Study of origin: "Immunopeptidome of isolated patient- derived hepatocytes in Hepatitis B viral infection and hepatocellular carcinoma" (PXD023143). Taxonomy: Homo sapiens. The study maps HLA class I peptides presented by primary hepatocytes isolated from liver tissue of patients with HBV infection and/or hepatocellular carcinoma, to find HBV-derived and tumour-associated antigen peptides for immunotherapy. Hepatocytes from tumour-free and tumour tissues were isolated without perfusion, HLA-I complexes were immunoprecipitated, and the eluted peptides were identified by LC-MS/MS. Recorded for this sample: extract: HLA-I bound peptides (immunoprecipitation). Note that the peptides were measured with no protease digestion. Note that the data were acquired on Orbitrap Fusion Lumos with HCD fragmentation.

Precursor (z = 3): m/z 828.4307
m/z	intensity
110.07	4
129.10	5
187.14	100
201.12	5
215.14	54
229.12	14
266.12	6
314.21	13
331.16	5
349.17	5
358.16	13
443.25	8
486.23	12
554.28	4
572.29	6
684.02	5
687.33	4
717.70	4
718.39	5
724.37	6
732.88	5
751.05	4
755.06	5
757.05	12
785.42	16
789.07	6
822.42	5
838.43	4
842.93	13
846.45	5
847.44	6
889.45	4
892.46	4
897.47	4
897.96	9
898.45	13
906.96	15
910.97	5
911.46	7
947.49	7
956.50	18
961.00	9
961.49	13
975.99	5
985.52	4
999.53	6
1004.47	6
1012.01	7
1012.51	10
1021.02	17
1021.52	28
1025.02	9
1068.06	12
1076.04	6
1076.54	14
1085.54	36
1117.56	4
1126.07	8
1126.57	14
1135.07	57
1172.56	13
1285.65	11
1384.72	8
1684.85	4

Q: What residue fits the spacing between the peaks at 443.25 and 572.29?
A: Measured gap 129.04 versus residue mass 129.04: a match to glutamate (E).

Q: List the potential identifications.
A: TIVEEVQDGKVISSREQVHQTT (99%)

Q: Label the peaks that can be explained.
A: y3 at 349.17; y4 at 486.23; y9 at 1085.54; y10 at 1172.56; y11 at 1285.65; y12 at 1384.72; y14²⁺ at 785.42; y15²⁺ at 842.93; y16²⁺ at 906.96; y17²⁺ at 956.50; y18²⁺ at 1021.02; y20²⁺ at 1135.07; y20³⁺ at 757.05; b2 at 215.14; b3 at 314.21; b4 at 443.25; b5 at 572.29; b18²⁺ at 999.53; b19²⁺ at 1068.06; y3-H2O at 331.16; y16-H2O²⁺ at 897.96; y16-NH3²⁺ at 898.45; y17-H2O²⁺ at 947.49; y18-H2O²⁺ at 1012.01; y18-NH3²⁺ at 1012.51; y19-H2O²⁺ at 1076.54; y20-H2O²⁺ at 1126.07; y20-NH3²⁺ at 1126.57; b5-H2O at 554.28; a2 at 187.14; precursor-H2O³⁺ at 822.42; internal IS at 201.12; internal VE at 229.12; internal HQ at 266.12; internal VEE at 358.16; immonium H at 110.07; y18²⁺ 13C at 1021.52